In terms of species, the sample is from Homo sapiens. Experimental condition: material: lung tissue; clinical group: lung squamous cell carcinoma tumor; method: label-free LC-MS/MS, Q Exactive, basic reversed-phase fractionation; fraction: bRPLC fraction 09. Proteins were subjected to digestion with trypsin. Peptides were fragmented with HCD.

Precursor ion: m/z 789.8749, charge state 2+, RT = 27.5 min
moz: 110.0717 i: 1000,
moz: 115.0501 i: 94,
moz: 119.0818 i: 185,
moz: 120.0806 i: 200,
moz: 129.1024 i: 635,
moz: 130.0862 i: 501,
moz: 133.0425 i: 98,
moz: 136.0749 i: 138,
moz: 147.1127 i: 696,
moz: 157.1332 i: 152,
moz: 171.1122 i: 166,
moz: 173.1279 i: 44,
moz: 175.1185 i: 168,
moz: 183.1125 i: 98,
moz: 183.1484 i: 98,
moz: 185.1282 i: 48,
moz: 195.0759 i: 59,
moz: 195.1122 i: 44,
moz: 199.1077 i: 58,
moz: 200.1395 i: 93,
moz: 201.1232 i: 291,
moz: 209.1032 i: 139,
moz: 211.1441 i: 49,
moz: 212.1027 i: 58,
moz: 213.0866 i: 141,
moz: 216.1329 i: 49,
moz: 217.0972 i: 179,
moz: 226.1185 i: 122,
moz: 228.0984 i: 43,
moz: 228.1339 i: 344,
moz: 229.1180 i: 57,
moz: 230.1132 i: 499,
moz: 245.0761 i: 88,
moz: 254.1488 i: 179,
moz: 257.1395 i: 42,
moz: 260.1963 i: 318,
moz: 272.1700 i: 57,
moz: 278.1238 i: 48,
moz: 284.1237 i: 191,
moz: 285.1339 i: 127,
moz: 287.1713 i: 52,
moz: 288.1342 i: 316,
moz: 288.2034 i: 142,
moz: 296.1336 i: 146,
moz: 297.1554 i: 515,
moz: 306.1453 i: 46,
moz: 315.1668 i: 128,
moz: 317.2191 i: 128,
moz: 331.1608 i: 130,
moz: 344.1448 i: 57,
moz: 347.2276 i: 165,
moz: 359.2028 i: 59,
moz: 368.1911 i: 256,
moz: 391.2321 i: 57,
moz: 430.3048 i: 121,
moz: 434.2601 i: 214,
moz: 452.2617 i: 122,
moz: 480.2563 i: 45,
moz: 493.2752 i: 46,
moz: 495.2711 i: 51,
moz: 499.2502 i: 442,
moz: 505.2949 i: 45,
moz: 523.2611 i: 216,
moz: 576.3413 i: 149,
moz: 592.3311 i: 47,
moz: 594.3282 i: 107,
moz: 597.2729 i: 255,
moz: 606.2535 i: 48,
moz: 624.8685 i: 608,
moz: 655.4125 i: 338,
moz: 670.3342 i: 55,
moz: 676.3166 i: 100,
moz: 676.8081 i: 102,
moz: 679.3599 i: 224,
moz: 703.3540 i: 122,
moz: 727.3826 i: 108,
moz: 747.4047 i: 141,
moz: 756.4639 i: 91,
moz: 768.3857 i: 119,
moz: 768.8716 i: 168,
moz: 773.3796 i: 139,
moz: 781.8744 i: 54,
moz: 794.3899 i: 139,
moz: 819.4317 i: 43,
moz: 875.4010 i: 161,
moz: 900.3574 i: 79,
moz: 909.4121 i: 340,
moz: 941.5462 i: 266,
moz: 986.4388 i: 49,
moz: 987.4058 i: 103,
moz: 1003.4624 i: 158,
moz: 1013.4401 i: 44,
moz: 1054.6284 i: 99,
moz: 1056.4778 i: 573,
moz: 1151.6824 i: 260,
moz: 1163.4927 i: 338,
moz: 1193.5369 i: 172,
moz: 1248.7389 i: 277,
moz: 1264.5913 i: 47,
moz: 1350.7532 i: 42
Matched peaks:
| m/z | ion |
|---|---|
| 110.07 | Imm-H |
| 115.05 | b1 |
| 120.08 | Imm-F |
| 129.10 | y1-H2O |
| 130.09 | y1-NH3 |
| 147.11 | y1 |
| 200.14 | a2 |
| 228.13 | b2 |
| 260.20 | y2 |
| 278.12 | int(SAH-H2O) |
| 287.17 | a3 |
| 296.13 | int(SAH) |
| 297.16 | b3-H2O |
| 315.17 | b3 |
| 347.23 | y3 |
| 368.19 | b4-H2O |
| 434.26 | y4 |
| 505.29 | y5 |
| 523.26 | b5 |
| 592.33 | y6 |
| 597.27 | y11^2 |
| 670.33 | b6 |
| 676.32 | y13^2 |
| 679.36 | y7 |
| 794.39 | y8 |
| 909.41 | y9 |
| 987.41 | b9 |
| 1056.48 | y10 |
| 1193.54 | y11 |
| 1264.59 | y12 |
Likeliest peptide: (carb)-AISAHFDDSSASSLK 99%
Chemical formula: C66H103N19O26; Theoretical neutral mass: 1577.7322 Da; Explained intensity: 45%; Protein's organism: Homo sapiens; Measured neutral mass: 1577.735 Da; Order taken from the database: none
Probably mixed in: TQTPPLGQTPQLGLK [z=2] - b2 230.11, y3 317.22, b3 331.16, y4 430.30, y6 655.41, y7 756.46, y10 1054.63, y11 1151.68